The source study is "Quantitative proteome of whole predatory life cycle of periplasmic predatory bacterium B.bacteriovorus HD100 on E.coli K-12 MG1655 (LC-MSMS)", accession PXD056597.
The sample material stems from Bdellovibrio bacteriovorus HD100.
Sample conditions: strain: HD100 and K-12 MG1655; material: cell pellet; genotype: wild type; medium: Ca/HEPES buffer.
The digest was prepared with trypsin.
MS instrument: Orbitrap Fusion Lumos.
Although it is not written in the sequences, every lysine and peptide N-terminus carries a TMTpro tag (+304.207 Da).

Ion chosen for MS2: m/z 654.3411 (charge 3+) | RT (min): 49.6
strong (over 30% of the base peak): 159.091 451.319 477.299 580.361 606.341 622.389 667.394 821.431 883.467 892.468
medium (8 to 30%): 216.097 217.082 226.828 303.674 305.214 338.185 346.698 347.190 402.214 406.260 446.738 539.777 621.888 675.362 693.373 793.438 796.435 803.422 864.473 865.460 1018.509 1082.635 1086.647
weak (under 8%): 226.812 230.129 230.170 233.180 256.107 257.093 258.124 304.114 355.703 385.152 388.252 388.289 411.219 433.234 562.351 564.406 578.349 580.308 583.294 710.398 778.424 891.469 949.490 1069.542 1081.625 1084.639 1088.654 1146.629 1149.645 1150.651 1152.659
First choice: TAESQAWSESEK
ID confidence: confident
Modifications: only the fixed ones
Elemental formula: C72[13C]14H135N17[15N]4O30
Intensity explained: 67%
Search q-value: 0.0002
From protein: Aspartokinase (lysC, Q6MRF3)
Location: 53-64
Organism: Bdellovibrio bacteriovorus
Residues whose order the peaks leave open: none
Matched peaks: W immonium at 159.091, internal SQ at 216.097, internal ES at 217.082, internal AW-CO at 230.129, internal AW at 258.124, internal SES at 304.114, cleaved tag at 305.214, b1 at 406.260, y5-H2O 2+ at 433.234, y1 at 451.319, b2 at 477.299, y2-H2O at 562.351, a3 at 578.349, y2 at 580.361, b3 at 606.341, y3 at 667.394, b4-H2O at 675.362, b4 at 693.373, y4-H2O at 778.424, a5 at 793.438, y4 at 796.435, b5-H2O at 803.422, b5 at 821.431, a6 at 864.473, y5-H2O at 865.460, y5 at 883.467, b6 at 892.468, y6 at 1069.542